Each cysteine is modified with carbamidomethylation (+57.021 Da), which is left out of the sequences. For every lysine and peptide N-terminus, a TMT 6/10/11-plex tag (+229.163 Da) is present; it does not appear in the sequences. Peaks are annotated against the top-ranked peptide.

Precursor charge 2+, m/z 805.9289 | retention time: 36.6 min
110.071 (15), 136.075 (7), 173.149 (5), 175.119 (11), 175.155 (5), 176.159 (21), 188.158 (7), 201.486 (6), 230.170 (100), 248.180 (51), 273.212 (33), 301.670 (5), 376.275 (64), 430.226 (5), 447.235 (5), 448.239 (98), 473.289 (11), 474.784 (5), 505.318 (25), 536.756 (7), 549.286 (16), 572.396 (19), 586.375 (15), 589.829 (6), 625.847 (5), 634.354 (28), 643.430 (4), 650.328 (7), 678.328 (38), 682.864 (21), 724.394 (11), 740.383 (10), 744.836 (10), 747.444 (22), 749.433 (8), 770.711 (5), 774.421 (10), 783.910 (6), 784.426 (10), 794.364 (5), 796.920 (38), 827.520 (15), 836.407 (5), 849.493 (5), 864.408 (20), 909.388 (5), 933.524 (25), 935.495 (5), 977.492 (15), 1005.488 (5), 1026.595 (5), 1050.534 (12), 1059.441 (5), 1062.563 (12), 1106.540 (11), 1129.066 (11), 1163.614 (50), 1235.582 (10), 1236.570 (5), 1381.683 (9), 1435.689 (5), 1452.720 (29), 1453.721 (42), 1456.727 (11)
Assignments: 376.275 y1 +K, 505.318 y2 +E, 634.354 y3 +E, 747.444 y4 +I, 933.524 y5 +W, 1062.563 y6 +E, 1163.614 y7 +T, 448.239 b1 +W[+31.9898], 549.286 b2 +T, 678.328 b3 +E, 864.408 b4 +W, 977.492 b5 +I, 1106.540 b6 +E, 1235.582 b7 +E, 650.328 a3, 796.920 precursor-H2O++, 230.170 intact tag
Potential peptides:
- W[+31.9898]TEWIEEK - 90%
PTMs: dioxidation on W1 | Molecular formula: C69[13C]8H113N13[15N]2O22 | Calculated monoisotopic mass: 1609.8394 Da | Mass error: +2.4 ppm | Bond coverage: 7 of 7 | Taxon: Oceanidesulfovibrio marinus

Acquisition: The material is from Oceanidesulfovibrio marinus. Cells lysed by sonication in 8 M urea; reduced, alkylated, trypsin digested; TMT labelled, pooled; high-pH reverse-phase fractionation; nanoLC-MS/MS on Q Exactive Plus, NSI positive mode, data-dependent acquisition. Conditions of this sample: run type: fraction series; strain: CS1; material: cells. The enzyme used for digestion was trypsin. Recorded with HCD fragmentation (instrument: Q Exactive Plus).